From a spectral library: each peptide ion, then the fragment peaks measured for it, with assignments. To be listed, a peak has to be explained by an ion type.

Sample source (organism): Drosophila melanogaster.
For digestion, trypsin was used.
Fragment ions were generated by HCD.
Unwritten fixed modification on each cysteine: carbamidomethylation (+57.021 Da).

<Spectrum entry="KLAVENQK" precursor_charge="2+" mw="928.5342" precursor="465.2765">
<masses>129.103 688.365 801.450 147.113 617.328 518.261 130.087 389.216 258.146 224.177 242.187 101.108 671.340 275.172 101.072 456.763 225.161 257.162 783.439 372.189</masses>
<heights>100.00 51.12 29.54 16.61 13.01 9.71 7.79 7.76 6.15 5.27 5.19 4.99 4.37 4.28 4.11 4.10 3.88 3.20 3.09 2.96</heights>
<ann>"y1-18" "y6" "y7" "y1" "y5" "y4" "y1-17" "y3" "y2-17" "b2-18" "b2" "a1" "y6-17" "y2" "immonium Q" "precursor-17^2" "b2-17" "y2-18" "b7" "y3-17"</ann>
</Spectrum>
Conf.: secure, 99%

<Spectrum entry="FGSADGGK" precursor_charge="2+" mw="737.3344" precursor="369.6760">
<masses>120.082 591.276 129.103 261.157 534.255 177.103 205.099 573.267 376.184 147.114 447.223 130.087 204.135</masses>
<heights>100.00 41.77 19.86 16.10 15.53 10.11 7.65 7.24 6.74 6.67 5.43 5.16 3.08</heights>
<ann>"immonium F" "y7" "y1-18" "y3" "y6" "a2" "b2" "y7-18" "y4" "y1" "y5" "y1-17" "y2"</ann>
</Spectrum>
Conf.: secure, 99%